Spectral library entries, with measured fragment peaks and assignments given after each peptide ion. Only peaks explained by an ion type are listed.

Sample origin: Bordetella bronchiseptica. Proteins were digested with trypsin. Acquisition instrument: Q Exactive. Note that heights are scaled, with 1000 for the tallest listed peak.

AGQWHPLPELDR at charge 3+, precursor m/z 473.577
175.119 (I=1000) [y1]
839.459 (I=886) [y7]
110.071 (I=773) [immonium H]
101.071 (I=474) [a2]
629.323 (I=452) [y5]
129.066 (I=359) [b2]
159.092 (I=286) [immonium W]
403.228 (I=176) [y3]
158.092 (I=168) [y1-NH3]
112.087 (I=167) [immonium R-NH3]
257.124 (I=70) [b3]
157.108 (I=65) [y1-H2O]
532.270 (I=64) [y4]
725.381 (I=64) [y6-NH3]
Estimated confidence: confident

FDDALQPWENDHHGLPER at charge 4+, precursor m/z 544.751
120.081 (I=1000) [immonium F]
101.071 (I=584) [immonium Q]
110.072 (I=439) [immonium H]
159.091 (I=398) [immonium W]
175.118 (I=376) [y1]
571.320 (I=292) [y5]
378.129 (I=284) [b3]
708.374 (I=226) [y6]
401.214 (I=183) [y3]
102.055 (I=134) [immonium E]
449.164 (I=131) [b4]
302.098 (I=104) [internal DDA]
263.103 (I=93) [b2]
235.106 (I=87) [a2]
845.438 (I=76) [y7]
1203.562 (I=74) [y10]
384.186 (I=60) [y3-NH3]
Estimated confidence: confident

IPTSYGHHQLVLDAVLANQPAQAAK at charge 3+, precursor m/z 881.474
585.334 (I=1000) [y6]
110.071 (I=803) [immonium H]
898.466 (I=623) [y9]
129.102 (I=538) [y1-H2O]
766.897 (I=500) [b14^2]
827.430 (I=496) [y8]
147.113 (I=484) [y1]
1011.557 (I=443) [y10]
136.075 (I=426) [immonium Y]
731.376 (I=419) [b13^2]
511.245 (I=398) [b9^2]
297.154 (I=377) [internal QPA]
567.788 (I=375) [b10^2]
696.357 (I=320) [y7-NH3]
617.322 (I=273) [b11^2]
171.112 (I=251) [internal AV]
289.187 (I=244) [y3]
200.102 (I=240) [internal AQ]
211.143 (I=236) [b2]
169.097 (I=228) [internal PA]
368.191 (I=221) [internal PAQA]
213.159 (I=208) [internal LV]
1110.626 (I=199) [y11]
130.086 (I=198) [y1-NH3]
218.150 (I=179) [y2]
399.229 (I=178) [b4]
1134.555 (I=170) [b10]
1181.657 (I=167) [y12]
101.071 (I=156) [immonium Q]
417.244 (I=155) [y4]
1409.758 (I=153) [y14]
243.110 (I=152) [internal NQ]
185.164 (I=151) [internal LV-CO]
286.140 (I=148) [internal PTS]
300.154 (I=144) [internal LDA]
143.118 (I=143) [internal AV-CO]
400.219 (I=133) [y4-NH3]
299.168 (I=132) [internal LAN]
229.115 (I=121) [internal LD]
201.124 (I=120) [y2-NH3]
Estimated confidence: confident

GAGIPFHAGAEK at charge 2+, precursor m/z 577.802
856.432 (I=1000) [y8]
186.088 (I=760) [b3]
271.177 (I=728) [a4]
110.072 (I=529) [immonium H]
612.311 (I=434) [y6]
475.252 (I=369) [y5]
129.066 (I=297) [b2]
147.113 (I=227) [y1]
404.214 (I=223) [y4]
101.072 (I=214) [a2]
382.187 (I=208) [internal PFH]
581.283 (I=208) [internal PFHAGA]
759.379 (I=191) [y7]
129.103 (I=187) [y1-H2O]
217.134 (I=182) [internal PF-CO]
453.225 (I=148) [internal PFHA]
130.086 (I=130) [y1-NH3]
209.104 (I=128) [internal HA]
838.418 (I=117) [y8-H2O]
510.245 (I=94) [internal PFHAG]
337.162 (I=88) [internal HAGA]
428.720 (I=85) [y8^2]
120.081 (I=65) [immonium F]
245.129 (I=60) [internal PF]
299.172 (I=60) [b4]
285.135 (I=59) [internal FH]
258.145 (I=53) [y2-H2O]
594.299 (I=49) [y6-H2O]
102.056 (I=46) [immonium E]
181.109 (I=44) [internal HA-CO]
266.125 (I=41) [internal HAG]
276.155 (I=41) [y2]
356.172 (I=39) [internal FHA]
200.102 (I=34) [internal AGA]
201.087 (I=32) [internal AE]
347.196 (I=23) [y3]
158.092 (I=22) [a3]
Estimated confidence: confident

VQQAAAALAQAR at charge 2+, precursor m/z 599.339
175.119 (I=1000) [y1]
700.410 (I=632) [y7]
101.072 (I=619) [immonium Q]
228.134 (I=518) [b2]
771.450 (I=461) [y8]
970.542 (I=460) [y10]
842.486 (I=400) [y9]
629.378 (I=243) [y6]
211.107 (I=207) [b2-NH3]
158.093 (I=199) [y1-NH3]
356.191 (I=194) [b3]
445.251 (I=167) [y4]
558.334 (I=144) [y5]
200.139 (I=108) [a2]
112.087 (I=100) [immonium R-NH3]
683.388 (I=87) [y7-NH3]
271.141 (I=77) [internal QAA]
953.523 (I=68) [y10-NH3]
246.157 (I=62) [y2]
256.165 (I=58) [internal AAL]
428.226 (I=57) [y4-NH3]
Estimated confidence: confident

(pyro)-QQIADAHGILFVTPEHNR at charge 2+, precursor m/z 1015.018
110.072 (I=1000) [immonium H]
1282.691 (I=857) [y11]
652.315 (I=825) [y5]
175.119 (I=660) [y1]
1112.590 (I=591) [y9]
999.492 (I=571) [y8]
753.359 (I=507) [y6]
353.182 (I=498) [b3]
804.355 (I=485) [b8]
917.445 (I=421) [b9]
539.244 (I=403) [b5]
120.081 (I=362) [immonium F]
747.343 (I=359) [b7]
1419.732 (I=285) [y12]
325.187 (I=269) [a3]
852.429 (I=257) [y7]
1030.532 (I=253) [b10]
426.221 (I=253) [y3]
300.155 (I=233) [internal IAD]
719.344 (I=216) [a7]
424.216 (I=200) [b4]
889.453 (I=194) [a9]
240.099 (I=177) [b2]
610.281 (I=172) [b6]
1225.651 (I=164) [y10]
266.126 (I=137) [internal AHG]
1177.586 (I=122) [b11]
195.087 (I=118) [internal HG]
209.103 (I=114) [internal AH]
308.171 (I=109) [internal HGI]
Estimated confidence: confident